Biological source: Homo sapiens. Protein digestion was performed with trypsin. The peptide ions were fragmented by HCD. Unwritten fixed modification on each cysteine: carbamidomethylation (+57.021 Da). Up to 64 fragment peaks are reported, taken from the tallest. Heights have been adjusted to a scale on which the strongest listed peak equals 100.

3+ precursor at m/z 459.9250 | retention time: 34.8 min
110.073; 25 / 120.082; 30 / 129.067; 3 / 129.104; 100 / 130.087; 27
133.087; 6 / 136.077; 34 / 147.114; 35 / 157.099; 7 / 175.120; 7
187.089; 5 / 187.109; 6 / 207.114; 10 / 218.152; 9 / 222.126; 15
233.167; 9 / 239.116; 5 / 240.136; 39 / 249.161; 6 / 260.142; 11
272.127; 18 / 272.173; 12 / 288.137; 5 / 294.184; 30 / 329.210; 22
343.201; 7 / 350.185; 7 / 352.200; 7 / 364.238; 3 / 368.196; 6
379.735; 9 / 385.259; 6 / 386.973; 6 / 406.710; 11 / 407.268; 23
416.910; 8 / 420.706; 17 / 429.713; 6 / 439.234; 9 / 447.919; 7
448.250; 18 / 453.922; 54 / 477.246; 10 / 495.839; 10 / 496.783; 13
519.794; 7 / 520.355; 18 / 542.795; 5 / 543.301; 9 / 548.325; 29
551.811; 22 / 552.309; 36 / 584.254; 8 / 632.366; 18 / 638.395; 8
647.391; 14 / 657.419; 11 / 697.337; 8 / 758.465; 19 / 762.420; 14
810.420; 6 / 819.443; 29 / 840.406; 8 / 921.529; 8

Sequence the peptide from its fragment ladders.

In neutral form, the 3+ precursor at m/z 459.9250 has a mass of 1376.753 Da.

In the y series, reading runs from the C-terminus and begins at water plus a proton (19.018):
y1 147.114: +128.096 = K
y2 294.184: +147.070 = F
y3 407.268: +113.084 = L/I
y4 520.355: +113.087 = L/I
y5 657.419: +137.064 = H
y6 758.465: +101.046 = T
y7 921.529: +163.064 = Y
Interval from the last y ion to the full peptide (MH+): 456.23 = a gap that this step does not resolve

So far the sequence reads [gap 456.23]YTHLLFK, with masses in place of the unread parts. Mass does not tell L from I, so L stands for either.

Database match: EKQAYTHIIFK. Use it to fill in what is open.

Gap 456.23 -> EKQA (456.233)
Total: 1376.745 Da calculated, 1376.753 Da from the precursor.

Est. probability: 99%
Peak labels:
147.114: y1 +K
294.184: y2 +F
407.268: y3 +I
520.355: y4 +I
657.419: y5 +H
329.210: y5^2
758.465: y6 +T
379.735: y6^2
921.529: y7 +Y
496.783: y8^2 +A
416.910: y10^3 +KQ
429.713: b7^2
542.795: b9^2 +II
129.104: y1-H2O
130.087: y1-NH3
551.811: y9-H2O^2
552.309: y9-NH3^2
240.136: b2-H2O
368.196: b3-H2O
439.234: b4-H2O
840.406: b7-H2O
420.706: b7-H2O^2
477.246: b8-H2O^2
453.922: prec-H2O^3
239.116: int(TH)
352.200: int(THI)
364.238: int(HII)
110.073: imm(H)
120.082: imm(F)
136.077: imm(Y)